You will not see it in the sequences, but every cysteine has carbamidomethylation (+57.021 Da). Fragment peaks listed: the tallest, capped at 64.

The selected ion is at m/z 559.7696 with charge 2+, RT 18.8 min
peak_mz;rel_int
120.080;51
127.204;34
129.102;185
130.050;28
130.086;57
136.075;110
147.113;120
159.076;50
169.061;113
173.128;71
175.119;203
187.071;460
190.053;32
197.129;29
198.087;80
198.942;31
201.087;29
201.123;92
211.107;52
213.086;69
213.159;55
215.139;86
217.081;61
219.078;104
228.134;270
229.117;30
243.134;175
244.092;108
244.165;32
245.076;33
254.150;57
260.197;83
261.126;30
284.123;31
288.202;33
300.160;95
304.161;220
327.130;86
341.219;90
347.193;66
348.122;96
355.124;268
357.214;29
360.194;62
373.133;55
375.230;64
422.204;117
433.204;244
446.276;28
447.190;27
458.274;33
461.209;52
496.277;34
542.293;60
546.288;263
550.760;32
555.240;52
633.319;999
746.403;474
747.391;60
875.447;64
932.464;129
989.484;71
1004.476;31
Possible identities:
* EGGELSIEER (99%)
PTMs: none
Calculated monoisotopic mass: 1117.5251 Da
Intensity explained: 61%
Protein match: 14-3-3 protein epsilon (YWHAE, A0A2B4S4C9)
Residues: 33-42
Observed mass: 1117.525 Da
Stretches of unproven order: none
Ion assignments: 159.076 -> a2; 169.061 -> b2-H2O; 173.128 -> int LS-CO; 175.119 -> y1; 187.071 -> b2; 201.123 -> int LS; 215.139 -> int EL-CO; 243.134 -> int EL; 244.092 -> b3; 304.161 -> y2; 355.124 -> b4-H2O; 373.133 -> b4; 433.204 -> y3; 546.288 -> y4; 550.760 -> p-H2O++; 555.240 -> b6-H2O; 633.319 -> y5; 746.403 -> y6; 875.447 -> y7; 932.464 -> y8; 989.484 -> y9

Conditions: The proteins underwent trypsin digestion. The fragmentation method was HCD.